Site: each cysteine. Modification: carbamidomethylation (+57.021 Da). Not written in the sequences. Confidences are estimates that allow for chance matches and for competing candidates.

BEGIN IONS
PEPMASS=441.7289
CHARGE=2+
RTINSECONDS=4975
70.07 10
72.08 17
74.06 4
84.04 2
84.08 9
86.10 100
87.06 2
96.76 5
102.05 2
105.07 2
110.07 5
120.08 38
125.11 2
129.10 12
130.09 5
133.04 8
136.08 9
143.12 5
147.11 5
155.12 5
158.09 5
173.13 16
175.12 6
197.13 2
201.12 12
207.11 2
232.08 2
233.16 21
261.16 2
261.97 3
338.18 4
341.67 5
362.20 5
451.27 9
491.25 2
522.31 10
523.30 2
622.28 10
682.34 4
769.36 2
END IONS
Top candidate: LSCALYR
Estimated probability: 99%
Mods: only the fixed ones
Theoretical neutral mass: 881.4429 Da
Bond coverage: 6 of 6
Measured neutral mass: 881.443 Da
Order taken from the database: none
Ion assignments: 86.10 imm(L/I); 173.13 a2; 201.12 b2; 522.31 y4; 136.08 imm(Y); 451.27 y3; 133.04 imm(C(cam)); 175.12 y1; 341.67 y5++; 158.09 y1-NH3; 338.18 y2; 682.34 y5; 769.36 y6; 232.08 int CA

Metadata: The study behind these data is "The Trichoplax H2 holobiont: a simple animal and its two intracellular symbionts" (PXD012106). Sampled organism(s): Trichoplax sp. H2. Sample conditions: material: whole animals. The proteins underwent trypsin digestion. MS2 spectra: HCD, acquired on Q Exactive.